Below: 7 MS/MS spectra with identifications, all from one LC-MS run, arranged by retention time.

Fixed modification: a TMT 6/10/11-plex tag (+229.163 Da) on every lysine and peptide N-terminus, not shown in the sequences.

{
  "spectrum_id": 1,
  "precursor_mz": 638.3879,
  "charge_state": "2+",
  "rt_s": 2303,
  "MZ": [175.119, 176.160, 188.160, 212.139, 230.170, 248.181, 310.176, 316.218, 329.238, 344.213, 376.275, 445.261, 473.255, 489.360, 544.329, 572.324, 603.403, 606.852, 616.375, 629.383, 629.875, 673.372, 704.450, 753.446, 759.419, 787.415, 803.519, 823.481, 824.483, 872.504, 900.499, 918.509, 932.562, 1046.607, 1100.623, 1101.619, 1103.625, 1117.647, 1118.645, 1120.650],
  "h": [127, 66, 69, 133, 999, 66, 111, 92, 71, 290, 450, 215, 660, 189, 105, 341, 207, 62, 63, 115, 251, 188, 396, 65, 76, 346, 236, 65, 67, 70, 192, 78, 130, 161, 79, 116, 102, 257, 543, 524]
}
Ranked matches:
- NEVTNLK 99%
Peak assignments: 376.275 is y1; 489.360 is y2; 603.403 is y3; 704.450 is y4; 803.519 is y5; 932.562 is y6; 344.213 is b1; 473.255 is b2; 572.324 is b3; 673.372 is b4; 787.415 is b5; 900.499 is b6; 316.218 is a1; 445.261 is a2; 544.329 is a3; 759.419 is a5; 872.504 is a6; 629.383 is parent-H2O^2+; 629.875 is parent-NH3^2+; 230.170 is tag ion

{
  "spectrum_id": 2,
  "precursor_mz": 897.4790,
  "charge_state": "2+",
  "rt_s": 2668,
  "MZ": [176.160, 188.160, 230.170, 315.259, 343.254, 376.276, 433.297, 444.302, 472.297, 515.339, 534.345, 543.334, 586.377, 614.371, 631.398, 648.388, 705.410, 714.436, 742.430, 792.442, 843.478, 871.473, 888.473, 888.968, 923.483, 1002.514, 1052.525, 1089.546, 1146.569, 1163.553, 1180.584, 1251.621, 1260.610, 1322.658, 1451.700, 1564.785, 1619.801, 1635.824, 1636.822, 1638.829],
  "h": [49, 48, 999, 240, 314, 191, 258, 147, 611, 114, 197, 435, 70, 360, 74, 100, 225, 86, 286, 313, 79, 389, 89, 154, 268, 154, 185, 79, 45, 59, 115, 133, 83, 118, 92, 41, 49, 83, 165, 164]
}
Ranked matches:
- LEAAQEMSGNTGK 99%
Peak assignments: 376.276 is y1; 433.297 is y2; 534.345 is y3; 648.388 is y4; 705.410 is y5; 792.442 is y6; 923.483 is y7; 1052.525 is y8; 1180.584 is y9; 1251.621 is y10; 1322.658 is y11; 1451.700 is y12; 343.254 is b1; 472.297 is b2; 543.334 is b3; 614.371 is b4; 742.430 is b5; 871.473 is b6; 1002.514 is b7; 1089.546 is b8; 1146.569 is b9; 1260.610 is b10; 1163.553 is y9-NH3; 315.259 is a1; 444.302 is a2; 515.339 is a3; 586.377 is a4; 714.436 is a5; 843.478 is a6; 888.473 is parent-H2O^2+; 888.968 is parent-NH3^2+; 230.170 is tag ion

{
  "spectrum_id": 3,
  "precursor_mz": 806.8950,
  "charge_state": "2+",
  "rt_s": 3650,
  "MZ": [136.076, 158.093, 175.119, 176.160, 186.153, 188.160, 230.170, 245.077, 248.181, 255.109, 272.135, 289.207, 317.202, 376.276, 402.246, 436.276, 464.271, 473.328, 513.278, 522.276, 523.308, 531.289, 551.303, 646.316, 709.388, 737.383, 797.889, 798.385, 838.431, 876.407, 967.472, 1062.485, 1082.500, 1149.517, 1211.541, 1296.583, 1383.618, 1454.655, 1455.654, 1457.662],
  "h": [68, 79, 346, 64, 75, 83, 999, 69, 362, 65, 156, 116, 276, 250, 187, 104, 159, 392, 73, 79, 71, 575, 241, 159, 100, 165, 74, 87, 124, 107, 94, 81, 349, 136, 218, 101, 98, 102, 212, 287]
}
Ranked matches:
- SFSWTEDEINR 99%
Peak assignments: 175.119 is y1; 402.246 is y3; 531.289 is y4; 646.316 is y5; 876.407 is y7; 1062.485 is y8; 1149.517 is y9; 1296.583 is y10; 317.202 is b1; 464.271 is b2; 551.303 is b3; 737.383 is b4; 838.431 is b5; 967.472 is b6; 1082.500 is b7; 1211.541 is b8; 158.093 is y1-NH3; 272.135 is y2-NH3; 513.278 is y4-H2O; 289.207 is a1; 436.276 is a2; 523.308 is a3; 709.388 is a4; 797.889 is parent-H2O^2+; 798.385 is parent-NH3^2+; 245.077 is internal ED; 230.170 is tag ion

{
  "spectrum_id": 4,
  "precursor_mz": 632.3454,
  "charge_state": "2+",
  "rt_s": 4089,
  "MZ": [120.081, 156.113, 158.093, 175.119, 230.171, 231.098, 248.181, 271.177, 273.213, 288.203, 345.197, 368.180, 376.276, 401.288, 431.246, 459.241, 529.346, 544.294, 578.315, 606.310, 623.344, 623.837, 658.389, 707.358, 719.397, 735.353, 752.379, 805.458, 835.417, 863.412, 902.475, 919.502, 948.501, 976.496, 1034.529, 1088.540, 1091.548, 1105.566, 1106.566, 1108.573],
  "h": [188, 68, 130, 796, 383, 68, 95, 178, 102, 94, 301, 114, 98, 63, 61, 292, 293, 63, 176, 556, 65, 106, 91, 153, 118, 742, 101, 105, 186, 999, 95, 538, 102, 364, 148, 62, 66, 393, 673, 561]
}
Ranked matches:
- DNFEQLLR 90%
Peak assignments: 175.119 is y1; 288.203 is y2; 401.288 is y3; 529.346 is y4; 658.389 is y5; 805.458 is y6; 919.502 is y7; 345.197 is b1; 459.241 is b2; 606.310 is b3; 735.353 is b4; 863.412 is b5; 976.496 is b6; 158.093 is y1-NH3; 271.177 is y2-NH3; 902.475 is y7-NH3; 431.246 is a2; 578.315 is a3; 707.358 is a4; 835.417 is a5; 948.501 is a6; 623.344 is parent-H2O^2+; 623.837 is parent-NH3^2+; 120.081 is Imm-F; 230.171 is tag ion

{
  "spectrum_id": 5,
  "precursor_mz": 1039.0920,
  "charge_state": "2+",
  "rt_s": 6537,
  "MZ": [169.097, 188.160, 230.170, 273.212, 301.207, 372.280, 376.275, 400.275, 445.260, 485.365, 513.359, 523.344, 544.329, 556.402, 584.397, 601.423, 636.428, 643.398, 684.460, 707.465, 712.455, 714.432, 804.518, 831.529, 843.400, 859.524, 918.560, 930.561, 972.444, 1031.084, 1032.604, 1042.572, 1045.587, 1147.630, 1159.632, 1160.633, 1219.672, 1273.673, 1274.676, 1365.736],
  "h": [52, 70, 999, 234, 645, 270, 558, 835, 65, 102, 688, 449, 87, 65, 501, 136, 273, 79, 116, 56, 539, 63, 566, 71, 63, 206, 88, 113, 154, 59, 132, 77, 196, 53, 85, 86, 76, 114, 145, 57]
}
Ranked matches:
- AVLAQFADNNPALFK 99%
Peak assignments: 376.275 is y1; 523.344 is y2; 636.428 is y3; 707.465 is y4; 804.518 is y5; 918.560 is y6; 1032.604 is y7; 1147.630 is y8; 1365.736 is y10; 301.207 is b1; 400.275 is b2; 513.359 is b3; 584.397 is b4; 712.455 is b5; 859.524 is b6; 930.561 is b7; 1045.587 is b8; 1159.632 is b9; 1273.673 is b10; 273.212 is a1; 372.280 is a2; 485.365 is a3; 556.402 is a4; 684.460 is a5; 831.529 is a6; 169.097 is internal PA; 230.170 is tag ion; 1160.633 is b9 13C; 1274.676 is b10 13C

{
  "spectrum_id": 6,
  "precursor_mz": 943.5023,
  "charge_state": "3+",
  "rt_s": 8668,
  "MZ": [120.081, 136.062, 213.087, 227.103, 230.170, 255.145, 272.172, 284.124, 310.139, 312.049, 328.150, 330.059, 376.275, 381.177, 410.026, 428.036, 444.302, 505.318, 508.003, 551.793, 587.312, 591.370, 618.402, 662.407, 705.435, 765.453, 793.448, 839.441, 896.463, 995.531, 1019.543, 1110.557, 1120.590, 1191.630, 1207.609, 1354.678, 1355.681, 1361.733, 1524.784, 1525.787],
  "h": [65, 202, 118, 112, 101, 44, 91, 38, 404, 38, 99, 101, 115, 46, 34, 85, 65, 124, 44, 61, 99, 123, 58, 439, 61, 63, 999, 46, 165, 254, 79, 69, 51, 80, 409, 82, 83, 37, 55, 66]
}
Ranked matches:
- TLFAMPETAIGLFPDVGGSYFLPR 99%
Peak assignments: 272.172 is y2; 839.441 is y7; 896.463 is y8; 995.531 is y9; 1110.557 is y10; 1207.609 is y11; 1354.678 is y12; 1524.784 is y14; 444.302 is b2; 591.370 is b3; 662.407 is b4; 793.448 is b5; 1019.543 is b7; 1120.590 is b8; 1191.630 is b9; 1361.733 is b11; 255.145 is y2-NH3; 765.453 is a5; 213.087 is internal PD; 227.103 is internal PE; 310.139 is internal PET-H2O; 328.150 is internal PET; 120.081 is Imm-F; 230.170 is tag ion; 1355.681 is y12 13C; 1525.787 is y14 13C

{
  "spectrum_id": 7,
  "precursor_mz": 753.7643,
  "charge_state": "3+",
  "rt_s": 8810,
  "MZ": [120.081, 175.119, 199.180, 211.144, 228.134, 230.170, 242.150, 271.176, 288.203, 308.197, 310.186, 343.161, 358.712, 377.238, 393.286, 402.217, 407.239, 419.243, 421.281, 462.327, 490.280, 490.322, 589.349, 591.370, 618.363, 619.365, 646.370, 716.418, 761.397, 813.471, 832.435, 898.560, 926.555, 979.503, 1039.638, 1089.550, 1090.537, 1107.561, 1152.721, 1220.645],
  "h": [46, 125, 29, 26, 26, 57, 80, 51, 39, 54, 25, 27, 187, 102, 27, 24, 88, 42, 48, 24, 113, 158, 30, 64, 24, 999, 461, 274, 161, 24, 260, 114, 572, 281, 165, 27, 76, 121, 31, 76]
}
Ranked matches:
- FLEPPLILQFADGVAMLR 99%
Peak assignments: 175.119 is y1; 288.203 is y2; 419.243 is y3; 490.280 is y4; 589.349 is y5; 646.370 is y6; 761.397 is y7; 832.435 is y8; 979.503 is y9; 1107.561 is y10; 1220.645 is y11; 377.238 is b1; 490.322 is b2; 619.365 is b3; 716.418 is b4; 813.471 is b5; 926.555 is b6; 1039.638 is b7; 1152.721 is b8; 271.176 is y2-NH3; 402.217 is y3-NH3; 1089.550 is y10-H2O; 1090.537 is y10-NH3; 462.327 is a2; 591.370 is a3; 898.560 is a6; 211.144 is internal PL; 228.134 is internal GVA; 242.150 is internal LQ; 308.197 is internal PPL; 343.161 is internal ADGV; 421.281 is internal PPLI; 120.081 is Imm-F; 230.170 is tag ion

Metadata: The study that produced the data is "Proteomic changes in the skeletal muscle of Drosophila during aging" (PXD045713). The sample was sourced from Drosophila melanogaster. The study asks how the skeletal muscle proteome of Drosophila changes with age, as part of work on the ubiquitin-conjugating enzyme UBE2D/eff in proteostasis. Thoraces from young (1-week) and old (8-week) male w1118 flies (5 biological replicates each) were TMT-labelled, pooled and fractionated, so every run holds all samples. Sample details: run type: fraction series; strain: w1118; material: thorax (skeletal muscle), male; mixed conditions: age 1 week and 8 weeks; fraction: 15. Proteins were proteolysed with trypsin. Spectra from Orbitrap Fusion, fragmentation method HCD.